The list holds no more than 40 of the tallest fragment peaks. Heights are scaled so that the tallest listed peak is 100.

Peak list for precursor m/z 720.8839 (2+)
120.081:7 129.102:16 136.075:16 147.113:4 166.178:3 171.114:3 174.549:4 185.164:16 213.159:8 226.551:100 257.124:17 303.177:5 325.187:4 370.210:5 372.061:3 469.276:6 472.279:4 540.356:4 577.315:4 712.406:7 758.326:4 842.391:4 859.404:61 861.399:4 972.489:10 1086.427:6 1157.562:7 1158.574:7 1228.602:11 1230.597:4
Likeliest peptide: LVAGQIPTGWDAGR (0.90)
Formula: C64H101N19O19 | Monoisotopic mass: 1439.7521 Da | Mass error: +0.8 ppm | Cleavages seen: 5 of 13 | Residues the ladder does not order: L1-V2, G4-Q5, P7-D11, A12-R14
Explained peaks:
* 185.164 = a2
* 213.159 = b2
* 257.124 = internal AGQ
* 303.177 = y3
* 370.210 = internal AGQI
* 469.276 = b5
* 859.404 = y8
* 972.489 = y9
* 1157.562 = y11
* 1158.574 = y11 M+1
* 1228.602 = y12

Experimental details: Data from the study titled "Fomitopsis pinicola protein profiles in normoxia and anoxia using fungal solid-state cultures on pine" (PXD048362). The sample comes from Fomitopsis pinicola. Enzymatic digestion was performed using trypsin. The instrument used was Orbitrap Exploris 480.